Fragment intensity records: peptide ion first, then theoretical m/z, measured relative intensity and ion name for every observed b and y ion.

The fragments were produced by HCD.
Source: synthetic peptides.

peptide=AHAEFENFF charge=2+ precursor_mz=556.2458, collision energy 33
166.086 -> 79 y1
209.103 -> 51 b2
280.140 -> 36 b3
313.155 -> 24 y2
343.151 -> 4 b6++
409.183 -> 52 b4
473.706 -> 4 b8++
556.240 -> 67 y4
556.251 -> 67 b5
685.294 -> 54 b6
799.337 -> 100 b7
946.405 -> 18 b8

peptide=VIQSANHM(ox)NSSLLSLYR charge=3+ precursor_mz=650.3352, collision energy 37
175.119 -> 46 y1
213.160 -> 48 b2
338.182 -> 23 y2
341.218 -> 12 b3
451.266 -> 22 y3
538.298 -> 100 y4
651.382 -> 81 y5
668.838 -> 24 y11++
804.894 -> 13 y14++
851.499 -> 49 y7
925.465 -> 6 y16++
938.531 -> 41 y8
1052.573 -> 86 y9
1199.609 -> 22 y10

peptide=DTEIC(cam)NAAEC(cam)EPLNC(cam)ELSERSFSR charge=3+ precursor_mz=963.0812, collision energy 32
175.119 -> 23 y1
217.082 -> 21 b2
346.124 -> 71 b3
459.209 -> 20 b4
692.817 -> 9 y11++
797.886 -> 84 y13++
862.407 -> 16 y14++
942.422 -> 64 y15++
1006.944 -> 59 y16++
1042.462 -> 100 y17++
1077.981 -> 50 y18++
1135.002 -> 49 y19++
1215.018 -> 97 y20++
1271.560 -> 27 y21++

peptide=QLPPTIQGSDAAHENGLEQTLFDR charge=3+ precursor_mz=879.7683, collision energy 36
175.119 -> 100 y1
242.150 -> 24 b2
437.214 -> 17 y3
651.346 -> 18 y5
779.405 -> 18 y6
908.447 -> 24 y7
930.430 -> 16 y17++
1078.553 -> 56 y9
1192.596 -> 57 y10
1198.578 -> 17 y22++
1321.638 -> 48 y11
1458.697 -> 20 y12

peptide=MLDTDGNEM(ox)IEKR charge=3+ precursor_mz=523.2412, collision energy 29
175.119 -> 51 y1
245.132 -> 20 b2
303.214 -> 19 y2
360.159 -> 8 b3
496.745 -> 34 y8++
545.341 -> 8 y4
554.259 -> 21 y9++
604.782 -> 62 y10++
662.296 -> 100 y11++
718.838 -> 49 y12++

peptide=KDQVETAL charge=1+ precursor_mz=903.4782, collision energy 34
132.102 -> 3 y1
203.139 -> 8 y2
244.129 -> 94 b2
304.187 -> 7 y3
372.188 -> 89 b3
433.229 -> 5 y4
471.256 -> 100 b4
532.298 -> 2 y5
600.299 -> 93 b5
660.356 -> 5 y6
701.346 -> 55 b6
772.384 -> 76 b7